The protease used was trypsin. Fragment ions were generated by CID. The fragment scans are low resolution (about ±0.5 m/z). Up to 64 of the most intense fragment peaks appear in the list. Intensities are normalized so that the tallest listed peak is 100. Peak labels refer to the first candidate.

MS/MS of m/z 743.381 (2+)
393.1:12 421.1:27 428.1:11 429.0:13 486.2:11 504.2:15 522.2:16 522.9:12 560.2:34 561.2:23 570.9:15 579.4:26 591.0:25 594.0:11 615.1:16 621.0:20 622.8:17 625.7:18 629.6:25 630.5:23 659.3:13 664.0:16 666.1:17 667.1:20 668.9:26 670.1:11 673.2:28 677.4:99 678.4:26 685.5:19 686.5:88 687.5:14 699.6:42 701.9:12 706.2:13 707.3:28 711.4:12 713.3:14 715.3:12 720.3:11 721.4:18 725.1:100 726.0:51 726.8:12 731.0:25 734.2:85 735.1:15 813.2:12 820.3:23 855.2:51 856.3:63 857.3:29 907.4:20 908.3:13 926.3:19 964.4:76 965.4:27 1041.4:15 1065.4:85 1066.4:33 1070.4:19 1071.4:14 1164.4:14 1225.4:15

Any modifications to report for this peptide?
No modification to report.

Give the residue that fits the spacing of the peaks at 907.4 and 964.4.
Gap: 57.0 | Match: glycine (G) | Residue mass: 57.0

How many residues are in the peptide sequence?
15 amino acid residues.

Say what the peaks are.
ion	m/z
y6	560.2
y7 +I	673.2
y8 +F	820.3
y9 +S	907.4
y10 +G	964.4
y11 +T	1065.4
y12 +V	1164.4
b4	421.1
b5 +T	522.2
b8 +GSF	813.2
b9 +I	926.3
b10 +D	1041.4
b12 +LA	1225.4
b5-H2O	504.2
a4	393.1
prec-H2O++	734.2
y10 iso1	965.4
y11 iso1	1066.4

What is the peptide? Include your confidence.
ASYVTGSFIDLAGGK
Est. probability: 99%